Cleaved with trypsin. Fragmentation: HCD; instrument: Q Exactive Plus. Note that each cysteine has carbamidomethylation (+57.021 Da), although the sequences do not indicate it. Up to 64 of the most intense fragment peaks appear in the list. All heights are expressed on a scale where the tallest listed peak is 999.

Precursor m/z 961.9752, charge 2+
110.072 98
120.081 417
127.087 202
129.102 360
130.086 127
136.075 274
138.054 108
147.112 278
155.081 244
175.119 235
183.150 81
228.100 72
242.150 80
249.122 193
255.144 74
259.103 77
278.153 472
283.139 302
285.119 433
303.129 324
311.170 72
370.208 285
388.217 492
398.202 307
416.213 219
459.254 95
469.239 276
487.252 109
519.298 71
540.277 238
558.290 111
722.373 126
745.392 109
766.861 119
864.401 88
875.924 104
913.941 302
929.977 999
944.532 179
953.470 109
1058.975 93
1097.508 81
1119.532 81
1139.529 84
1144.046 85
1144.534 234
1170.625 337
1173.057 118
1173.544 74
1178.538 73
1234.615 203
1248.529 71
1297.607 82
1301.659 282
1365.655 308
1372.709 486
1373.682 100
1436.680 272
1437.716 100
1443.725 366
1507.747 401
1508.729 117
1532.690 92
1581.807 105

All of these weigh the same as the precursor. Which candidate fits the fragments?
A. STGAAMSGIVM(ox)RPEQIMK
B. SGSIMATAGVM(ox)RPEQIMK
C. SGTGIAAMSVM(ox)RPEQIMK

C. Matches (b and y ions) = 6 for A, 6 for B and 14 for C.

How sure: 0.98
Fragment matches: 929.977 [parent-CH4SO++], 388.217 [a5+], 1372.709 [y12-CH4SO+], 278.153 [y2+], 285.119 [b4-H2O+], 1507.747 [y13+], 129.102 [y1-H2O+], 1170.625 [y10-CH4SO+], 303.129 [b4+], 1365.655 [y11+], 398.202 [b5-H2O+], 1301.659 [y11-CH4SO+], 147.112 [y1+], 469.239 [b6-H2O+], 1436.680 [y12+], 540.277 [b7-H2O+], 416.213 [b5+], 1234.615 [y10+], 130.086 [y1-NH3+], 766.861 [b15++], 558.290 [b7+], 487.252 [b6+], 953.470 [parent-NH3++], 745.392 [y6+], 1581.807 [b16-CH4SO+], 459.254 [a6+], 1532.690 [b15+], 242.150 [internal GIA], 228.100 [b3-H2O+], 519.298 [y4+]